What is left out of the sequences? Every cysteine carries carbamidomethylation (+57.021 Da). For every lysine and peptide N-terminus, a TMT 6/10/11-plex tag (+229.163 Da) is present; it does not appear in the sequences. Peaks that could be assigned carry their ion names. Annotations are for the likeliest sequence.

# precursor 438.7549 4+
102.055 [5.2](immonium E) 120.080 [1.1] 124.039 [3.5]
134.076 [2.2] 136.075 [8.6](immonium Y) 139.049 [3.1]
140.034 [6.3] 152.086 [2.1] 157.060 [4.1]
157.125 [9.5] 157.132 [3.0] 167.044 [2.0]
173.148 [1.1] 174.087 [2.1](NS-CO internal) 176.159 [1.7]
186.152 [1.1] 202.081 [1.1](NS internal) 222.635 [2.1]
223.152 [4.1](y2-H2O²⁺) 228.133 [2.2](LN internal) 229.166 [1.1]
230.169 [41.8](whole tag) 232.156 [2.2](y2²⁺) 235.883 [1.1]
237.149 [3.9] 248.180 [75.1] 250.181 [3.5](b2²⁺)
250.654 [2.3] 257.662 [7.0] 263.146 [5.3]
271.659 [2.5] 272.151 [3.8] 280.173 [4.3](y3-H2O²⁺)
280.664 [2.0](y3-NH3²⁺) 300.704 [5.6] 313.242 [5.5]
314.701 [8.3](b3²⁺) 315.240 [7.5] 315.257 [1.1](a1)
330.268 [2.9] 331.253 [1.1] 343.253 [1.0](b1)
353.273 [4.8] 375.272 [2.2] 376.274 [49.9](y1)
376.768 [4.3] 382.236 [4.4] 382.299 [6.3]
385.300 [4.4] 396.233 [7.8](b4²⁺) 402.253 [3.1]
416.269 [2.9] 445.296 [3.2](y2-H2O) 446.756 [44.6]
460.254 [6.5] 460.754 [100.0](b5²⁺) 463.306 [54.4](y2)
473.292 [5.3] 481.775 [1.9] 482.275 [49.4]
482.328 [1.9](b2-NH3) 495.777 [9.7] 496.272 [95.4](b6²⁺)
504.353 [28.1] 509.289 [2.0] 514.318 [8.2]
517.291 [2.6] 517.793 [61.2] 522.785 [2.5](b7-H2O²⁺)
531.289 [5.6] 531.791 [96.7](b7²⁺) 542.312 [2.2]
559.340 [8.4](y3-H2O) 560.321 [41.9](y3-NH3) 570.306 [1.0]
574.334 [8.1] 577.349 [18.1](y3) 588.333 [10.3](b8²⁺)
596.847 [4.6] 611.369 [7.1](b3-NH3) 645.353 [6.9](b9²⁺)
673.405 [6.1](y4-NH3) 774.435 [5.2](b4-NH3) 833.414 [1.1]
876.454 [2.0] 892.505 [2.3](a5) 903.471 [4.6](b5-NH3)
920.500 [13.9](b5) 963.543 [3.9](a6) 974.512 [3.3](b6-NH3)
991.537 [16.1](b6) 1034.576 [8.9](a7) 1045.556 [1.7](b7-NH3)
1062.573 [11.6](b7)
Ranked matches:
#1 LREYEAALNSK [99%]
Formula: C72[13C]8H132N18[15N]2O23; Calculated mass: 1750.9983 Da; Mass error: -4.5 ppm; Intensity explained: 60%; From protein: Lamin-B1 (Lmnb1, P14733); Residues: 136-146; Species: Mus musculus; Order not shown by the fragments: none

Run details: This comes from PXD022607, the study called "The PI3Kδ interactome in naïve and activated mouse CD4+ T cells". Source species: Mus musculus. Experimental condition: material: CD4+ T cell blasts; extract: streptavidin affinity purification; mixed: p110δ-AviTag vs control pull-down, unstimulated vs TCR-stimulated. Protease for the digest: trypsin. Data were collected with HCD fragmentation on Q Exactive Plus.